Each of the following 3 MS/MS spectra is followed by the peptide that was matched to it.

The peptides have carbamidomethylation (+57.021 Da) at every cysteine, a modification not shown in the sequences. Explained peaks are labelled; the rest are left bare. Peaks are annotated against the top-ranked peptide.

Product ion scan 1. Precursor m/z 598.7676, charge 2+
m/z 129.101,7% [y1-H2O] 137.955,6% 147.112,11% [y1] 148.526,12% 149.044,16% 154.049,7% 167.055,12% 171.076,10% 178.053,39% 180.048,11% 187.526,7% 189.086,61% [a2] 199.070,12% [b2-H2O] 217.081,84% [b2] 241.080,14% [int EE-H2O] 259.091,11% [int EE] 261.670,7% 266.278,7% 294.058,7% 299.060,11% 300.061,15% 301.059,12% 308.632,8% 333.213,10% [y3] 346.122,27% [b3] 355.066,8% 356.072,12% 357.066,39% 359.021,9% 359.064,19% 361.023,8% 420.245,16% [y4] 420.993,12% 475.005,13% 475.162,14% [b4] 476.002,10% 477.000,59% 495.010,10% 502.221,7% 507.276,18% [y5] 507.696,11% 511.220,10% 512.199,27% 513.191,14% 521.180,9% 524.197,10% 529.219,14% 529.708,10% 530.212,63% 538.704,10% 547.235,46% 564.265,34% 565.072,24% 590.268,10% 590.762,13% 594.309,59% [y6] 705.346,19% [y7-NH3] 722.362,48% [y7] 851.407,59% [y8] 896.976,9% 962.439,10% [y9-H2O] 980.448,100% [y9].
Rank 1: SEEEQSSSSVK - secure, 99%

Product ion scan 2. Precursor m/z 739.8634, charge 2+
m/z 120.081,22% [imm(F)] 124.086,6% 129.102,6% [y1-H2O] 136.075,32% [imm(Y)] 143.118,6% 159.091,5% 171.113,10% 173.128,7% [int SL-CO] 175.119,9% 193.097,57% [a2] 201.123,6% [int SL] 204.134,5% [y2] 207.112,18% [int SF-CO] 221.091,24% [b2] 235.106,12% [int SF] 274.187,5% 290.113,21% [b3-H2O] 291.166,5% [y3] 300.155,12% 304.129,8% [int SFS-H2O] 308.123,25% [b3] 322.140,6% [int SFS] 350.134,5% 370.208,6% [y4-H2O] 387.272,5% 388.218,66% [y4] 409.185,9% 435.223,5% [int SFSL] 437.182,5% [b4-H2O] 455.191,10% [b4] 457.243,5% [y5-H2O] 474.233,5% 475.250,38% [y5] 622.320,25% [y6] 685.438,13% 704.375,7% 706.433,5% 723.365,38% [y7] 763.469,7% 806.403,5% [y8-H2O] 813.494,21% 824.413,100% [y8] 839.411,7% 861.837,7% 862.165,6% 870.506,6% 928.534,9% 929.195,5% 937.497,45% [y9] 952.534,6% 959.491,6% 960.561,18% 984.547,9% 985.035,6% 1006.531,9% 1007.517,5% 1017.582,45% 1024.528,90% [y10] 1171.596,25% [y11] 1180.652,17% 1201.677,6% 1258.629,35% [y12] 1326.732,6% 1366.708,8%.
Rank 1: GYSFSLTTFSPSGK - secure, 99%
Probably co-isolated: LGEYGFQNALIVR (2+), giving b2 171.113, y1 175.119, y2 274.187, b3 300.155, y3 387.272, y6 685.438, y7 813.494, y8 960.561, y9 1017.582, y10 1180.652, y12 1366.708

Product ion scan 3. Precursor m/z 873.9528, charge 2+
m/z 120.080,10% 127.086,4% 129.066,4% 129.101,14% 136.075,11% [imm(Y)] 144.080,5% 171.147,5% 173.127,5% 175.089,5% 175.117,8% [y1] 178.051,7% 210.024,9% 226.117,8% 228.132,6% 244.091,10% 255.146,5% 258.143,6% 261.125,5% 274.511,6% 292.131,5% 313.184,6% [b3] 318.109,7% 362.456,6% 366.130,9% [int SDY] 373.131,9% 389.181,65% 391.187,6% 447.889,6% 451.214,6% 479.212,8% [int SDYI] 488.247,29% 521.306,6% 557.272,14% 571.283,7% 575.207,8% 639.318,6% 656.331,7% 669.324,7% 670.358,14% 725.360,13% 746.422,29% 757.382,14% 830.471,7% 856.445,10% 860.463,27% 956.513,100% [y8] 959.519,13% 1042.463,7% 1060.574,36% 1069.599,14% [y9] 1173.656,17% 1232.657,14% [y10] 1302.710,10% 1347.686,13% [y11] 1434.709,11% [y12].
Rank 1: IAQSDYIPTQQDVLR - probable, 90%

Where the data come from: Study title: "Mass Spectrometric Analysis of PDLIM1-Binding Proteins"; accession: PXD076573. This sample is of Homo sapiens origin. Cells were lysed in IP buffer with protease inhibitors, immunoprecipitated overnight with antibody or control IgG, and captured on protein A/G magnetic beads. Eluates were separated by SDS-PAGE and analysed by LC-MS/MS on an Orbitrap. Digestion of the proteins employed trypsin. Acquired on LTQ Orbitrap Elite with HCD.